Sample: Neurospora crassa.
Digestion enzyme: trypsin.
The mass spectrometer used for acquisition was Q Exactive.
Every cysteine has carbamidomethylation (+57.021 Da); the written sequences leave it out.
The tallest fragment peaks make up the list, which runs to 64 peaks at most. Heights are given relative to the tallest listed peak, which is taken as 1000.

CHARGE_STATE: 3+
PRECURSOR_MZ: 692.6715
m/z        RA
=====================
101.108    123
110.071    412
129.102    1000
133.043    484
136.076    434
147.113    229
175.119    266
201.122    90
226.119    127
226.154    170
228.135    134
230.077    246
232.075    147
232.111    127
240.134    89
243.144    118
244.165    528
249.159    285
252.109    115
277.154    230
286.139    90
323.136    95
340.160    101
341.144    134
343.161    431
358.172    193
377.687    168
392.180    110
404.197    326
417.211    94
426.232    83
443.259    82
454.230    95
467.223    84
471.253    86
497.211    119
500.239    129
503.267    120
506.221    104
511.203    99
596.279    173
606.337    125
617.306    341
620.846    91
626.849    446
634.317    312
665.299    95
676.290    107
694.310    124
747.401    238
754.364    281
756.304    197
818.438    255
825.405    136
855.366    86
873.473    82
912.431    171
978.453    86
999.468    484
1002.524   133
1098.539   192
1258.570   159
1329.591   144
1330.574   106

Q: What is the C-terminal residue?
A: Lysine, i.e. K.

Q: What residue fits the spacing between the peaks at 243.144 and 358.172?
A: The observed gap, 115.028, agrees with the residue mass of aspartate (D), 115.027.

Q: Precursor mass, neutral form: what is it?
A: The neutral mass is 2074.993 Da, from (m/z − 1.00728) × 3.

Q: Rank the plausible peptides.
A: KNDIYIACVSSAHNVCPK
P(correct): 0.99

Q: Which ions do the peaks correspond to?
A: 101.108 [a1+], 110.071 [immonium H], 129.102 [y1-H2O+], 133.043 [immonium C(cam)], 136.076 [immonium Y], 147.113 [y1+], 226.119 [b2-NH3+], 226.154 [y2-H2O+], 230.077 [int(ND)], 232.075 [int(AC)], 243.144 [b2+], 244.165 [y2+], 249.159 [int(IY-CO)], 252.109 [int(HN)], 277.154 [int(IY)], 340.160 [b3-H2O+], 341.144 [b3-NH3+], 343.161 [int(NDI)], 358.172 [b3+], 377.687 [y6++], 392.180 [int(DIY)], 404.197 [y3+], 443.259 [a4+], 454.230 [b4-NH3+], 471.253 [b4+], 500.239 [y9++], 503.267 [y4+], 506.221 [int(NDIY)], 511.203 [int(HNVC)], 617.306 [y5+], 634.317 [b5+], 665.299 [y12++], 747.401 [b6+], 754.364 [y6+], 818.438 [b7+], 825.405 [y7+], 912.431 [y8+], 978.453 [b8+], 999.468 [y9+], 1098.539 [y10+], 1258.570 [y11+], 1329.591 [y12+]

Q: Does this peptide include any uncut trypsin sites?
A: The peptide has 1, after K1.

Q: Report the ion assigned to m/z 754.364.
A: The ion at m/z 754.364 is y6+, corresponding to the last 6 residues (HNVCPK), charge 1+.

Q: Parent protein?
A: Rab GDP dissociation inhibitor (NCU05288, Q7S909), residues 349 to 366.

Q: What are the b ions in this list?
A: b2, b3, b4, b5, b6, b7 and b8.